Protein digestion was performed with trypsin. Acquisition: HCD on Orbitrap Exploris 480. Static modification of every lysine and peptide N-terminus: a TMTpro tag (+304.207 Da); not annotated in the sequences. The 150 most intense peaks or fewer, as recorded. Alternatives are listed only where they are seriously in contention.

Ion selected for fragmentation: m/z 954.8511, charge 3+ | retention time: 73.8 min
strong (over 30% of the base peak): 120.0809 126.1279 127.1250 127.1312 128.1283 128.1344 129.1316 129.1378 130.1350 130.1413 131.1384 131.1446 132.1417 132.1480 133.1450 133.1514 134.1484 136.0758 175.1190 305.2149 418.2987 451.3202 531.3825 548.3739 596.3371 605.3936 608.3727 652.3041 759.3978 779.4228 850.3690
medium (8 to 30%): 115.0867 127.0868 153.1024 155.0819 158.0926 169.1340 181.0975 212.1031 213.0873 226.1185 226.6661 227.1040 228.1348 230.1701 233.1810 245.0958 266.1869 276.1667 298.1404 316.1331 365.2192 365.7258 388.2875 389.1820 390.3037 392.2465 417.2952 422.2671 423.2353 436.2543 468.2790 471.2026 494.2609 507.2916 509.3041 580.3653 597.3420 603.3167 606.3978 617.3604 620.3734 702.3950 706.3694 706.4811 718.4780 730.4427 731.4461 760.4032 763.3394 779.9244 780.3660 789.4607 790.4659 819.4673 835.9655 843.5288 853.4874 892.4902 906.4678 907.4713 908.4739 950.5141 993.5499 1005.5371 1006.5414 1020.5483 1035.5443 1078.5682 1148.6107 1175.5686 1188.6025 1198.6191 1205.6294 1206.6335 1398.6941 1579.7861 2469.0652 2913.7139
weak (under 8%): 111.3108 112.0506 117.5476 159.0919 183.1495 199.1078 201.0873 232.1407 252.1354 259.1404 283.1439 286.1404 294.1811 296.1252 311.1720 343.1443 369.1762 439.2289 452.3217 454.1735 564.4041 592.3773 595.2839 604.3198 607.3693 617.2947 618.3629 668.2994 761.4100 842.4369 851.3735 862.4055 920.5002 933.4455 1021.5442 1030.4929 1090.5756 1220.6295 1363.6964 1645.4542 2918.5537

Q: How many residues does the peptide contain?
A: Its length is 22 residues.

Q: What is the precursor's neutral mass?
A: 2861.531 Da [(m/z − 1.00728) × 3].

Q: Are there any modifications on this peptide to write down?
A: No modifications to list.

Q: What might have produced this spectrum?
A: MALSGQQQGPPVAEMMLALGPK
Est. probability: 0.99

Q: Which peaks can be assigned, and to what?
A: [(451.3202, "y_1 +K"), (548.3739, "y_2 +P"), (605.3936, "y_3 +G"), (718.4780, "y_4 +L"), (1078.5682, "y_18(2+)"), (436.2543, "b_1 +M"), (507.2916, "b_2 +A"), (620.3734, "b_3 +L"), (892.4902, "b_6 +SGQ"), (1020.5483, "b_7 +Q"), (1148.6107, "b_8 +Q"), (1205.6294, "b_9 +G"), (1188.6025, "b_9-17"), (592.3773, "a_3"), (305.2149, "cleaved tag"), (126.1279, "tag reporter"), (127.1250, "tag reporter"), (127.1312, "tag reporter"), (128.1283, "tag reporter"), (128.1344, "tag reporter"), (129.1316, "tag reporter"), (129.1378, "tag reporter"), (130.1350, "tag reporter"), (130.1413, "tag reporter"), (131.1384, "tag reporter"), (131.1446, "tag reporter"), (132.1417, "tag reporter"), (132.1480, "tag reporter"), (133.1450, "tag reporter"), (133.1514, "tag reporter"), (134.1484, "tag reporter"), (452.3217, "y_1 13C"), (606.3978, "y_3 13C"), (1021.5442, "b_7 13C"), (1206.6335, "b_9 13C")]

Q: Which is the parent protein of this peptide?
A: Nondiscriminating glutamyl-tRNA synthetase EARS2, mitochondrial (EARS2, Q5JPH6), residues 490 to 511.

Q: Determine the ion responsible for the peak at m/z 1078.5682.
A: The peak at m/z 1078.5682 is y_18(2+): the last 18 residues (GQQQGPPVAEMMLALGPK), charge 2+.